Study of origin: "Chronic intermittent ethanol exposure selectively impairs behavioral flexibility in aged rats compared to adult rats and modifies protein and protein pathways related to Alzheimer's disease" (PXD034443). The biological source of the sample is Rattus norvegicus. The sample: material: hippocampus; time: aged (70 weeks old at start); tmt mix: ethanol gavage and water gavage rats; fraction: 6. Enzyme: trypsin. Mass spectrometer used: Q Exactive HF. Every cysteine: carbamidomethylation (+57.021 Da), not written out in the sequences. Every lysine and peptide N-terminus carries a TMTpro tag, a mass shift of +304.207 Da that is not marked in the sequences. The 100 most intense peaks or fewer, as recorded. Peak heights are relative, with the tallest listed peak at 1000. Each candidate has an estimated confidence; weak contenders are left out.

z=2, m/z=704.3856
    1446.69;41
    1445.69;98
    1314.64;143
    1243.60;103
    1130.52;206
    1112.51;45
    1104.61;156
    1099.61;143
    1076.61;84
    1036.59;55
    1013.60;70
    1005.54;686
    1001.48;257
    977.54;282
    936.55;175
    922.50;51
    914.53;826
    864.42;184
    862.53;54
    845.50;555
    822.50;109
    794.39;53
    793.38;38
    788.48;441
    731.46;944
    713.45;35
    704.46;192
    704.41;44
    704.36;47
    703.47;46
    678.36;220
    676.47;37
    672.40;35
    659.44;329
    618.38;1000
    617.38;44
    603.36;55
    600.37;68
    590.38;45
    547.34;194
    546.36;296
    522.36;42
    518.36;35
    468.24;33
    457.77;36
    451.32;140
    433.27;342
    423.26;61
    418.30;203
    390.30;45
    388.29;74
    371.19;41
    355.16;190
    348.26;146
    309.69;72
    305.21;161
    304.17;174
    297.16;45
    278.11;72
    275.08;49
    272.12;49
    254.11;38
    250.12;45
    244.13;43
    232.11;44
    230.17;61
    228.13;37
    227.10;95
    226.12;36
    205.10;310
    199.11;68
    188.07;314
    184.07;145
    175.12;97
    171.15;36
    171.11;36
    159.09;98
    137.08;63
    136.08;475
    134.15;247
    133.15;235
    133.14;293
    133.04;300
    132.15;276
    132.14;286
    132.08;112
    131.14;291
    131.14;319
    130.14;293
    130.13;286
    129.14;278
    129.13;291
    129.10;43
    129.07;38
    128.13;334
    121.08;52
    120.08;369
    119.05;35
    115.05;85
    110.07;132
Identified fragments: 205.10 [y1+ +W], 304.17 [y2+ +V], 418.30 [b1+ +I], 547.34 [b2+ +E], 618.38 [b3+ +A], 731.46 [b4+ +L], 788.48 [b5+ +G], 845.50 [b6+ +G], 1005.54 [b7+ +C], 1104.61 [b8+ +V], 600.37 [b3-H2O+], 713.45 [b4-H2O+], 390.30 [a1+], 590.38 [a3+], 703.47 [a4+], 977.54 [a7+], 1076.61 [a8+], 228.13 [internal LGG], 275.08 [internal GGC], 371.19 [internal EALG], 133.04 [immonium C(cam)], 159.09 [immonium W], 305.21 [tag ion], 128.13 [tag reporter], 129.13 [tag reporter], 129.14 [tag reporter], 130.13 [tag reporter], 130.14 [tag reporter], 131.14 [tag reporter], 131.14 [tag reporter], 132.14 [tag reporter], 132.15 [tag reporter], 133.14 [tag reporter], 133.15 [tag reporter], 134.15 [tag reporter]
Sequence: IEALGGCVVW, probability 99%
Modifications: only the fixed ones; Formula: C58[13C]7H103N13[15N]2O17S; Calculated mass: 1406.7553 Da; Error: +1.0 ppm; Backbone bonds with an ion: 9 of 9; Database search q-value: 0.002; Source protein: Protein phosphatase 1E (Ppm1e, Q80Z30); Position in protein: 375-384; Protein's organism: Rattus norvegicus; Observed mass: 1406.757 Da; Termini: one end was not made by the enzyme; Stretches of unproven order: none